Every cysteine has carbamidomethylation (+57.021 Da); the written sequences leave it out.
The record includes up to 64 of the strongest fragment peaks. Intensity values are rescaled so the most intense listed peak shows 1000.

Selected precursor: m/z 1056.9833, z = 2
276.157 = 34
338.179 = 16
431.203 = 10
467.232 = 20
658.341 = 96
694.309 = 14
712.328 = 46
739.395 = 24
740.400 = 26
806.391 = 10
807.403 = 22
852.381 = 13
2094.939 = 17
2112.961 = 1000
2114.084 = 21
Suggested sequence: VTHESSAQEGQTEAPGLDEK
How sure: 0.90
Molecular formula: C86H137N25O37
Calculated monoisotopic mass: 2111.9607 Da
Intensity explained: 90%
Bonds covered: 5 of 19
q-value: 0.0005
Neutral mass: 2111.952 Da
Interpreted peaks: y2 276.157, b3 338.179, b4 467.232, y6 658.341, b7-18 694.309, b7 712.328, precursor 2112.961

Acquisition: The sample: extract: PBS wash with protease inhibitors. The digesting enzyme was trypsin. MS instrument: timsTOF Pro.